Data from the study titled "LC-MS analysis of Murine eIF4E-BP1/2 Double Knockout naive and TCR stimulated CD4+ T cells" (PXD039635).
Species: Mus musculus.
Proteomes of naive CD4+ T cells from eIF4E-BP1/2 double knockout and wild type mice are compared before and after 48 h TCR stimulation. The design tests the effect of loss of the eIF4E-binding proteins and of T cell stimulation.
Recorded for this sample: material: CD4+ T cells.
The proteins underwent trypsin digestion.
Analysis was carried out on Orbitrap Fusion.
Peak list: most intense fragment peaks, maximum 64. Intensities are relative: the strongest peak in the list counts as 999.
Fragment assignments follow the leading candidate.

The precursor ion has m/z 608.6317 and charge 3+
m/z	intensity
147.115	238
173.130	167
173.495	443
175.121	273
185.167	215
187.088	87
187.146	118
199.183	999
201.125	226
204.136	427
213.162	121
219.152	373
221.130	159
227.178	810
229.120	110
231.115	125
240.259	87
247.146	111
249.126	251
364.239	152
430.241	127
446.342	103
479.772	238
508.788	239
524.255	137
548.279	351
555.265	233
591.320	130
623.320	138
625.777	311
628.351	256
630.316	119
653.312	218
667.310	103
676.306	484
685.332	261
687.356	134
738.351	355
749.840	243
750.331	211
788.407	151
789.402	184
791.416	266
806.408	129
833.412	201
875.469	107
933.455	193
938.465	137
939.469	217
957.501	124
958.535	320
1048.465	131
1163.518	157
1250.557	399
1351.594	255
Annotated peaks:
| m/z | ion |
|---|---|
| 147.115 | y1 +K |
| 204.136 | y2 +G |
| 548.279 | y6 |
| 685.332 | y7 +H |
| 933.455 | y9 +TF |
| 1048.465 | y10 +D |
| 1163.518 | y11 +D |
| 1250.557 | y12 +S |
| 625.777 | y12++ |
| 1351.594 | y13 +T |
| 676.306 | y13++ |
| 749.840 | y14++ +F |
| 227.178 | b2 +LL |
| 199.183 | a2 |
Sequence: LLVFTSDDTFHTAGDGK
Match probability: 0.99
Lower-ranked matches: n/a
Calculated monoisotopic mass: 1822.8737 Da; Precursor error: -0.3 ppm; Bonds covered: 11 of 16; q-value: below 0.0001; Protein match: Integrin beta-7 (Itgb7, P26011); Residues: 283-299; Taxon: Mus musculus; Order taken from the database: T9-F10, T12-D15
Probable co-eluting peptide: EFSIDVGYER [z=2] - y1 175.121, y4 524.255, y5 623.320, y6 738.351, y8 938.465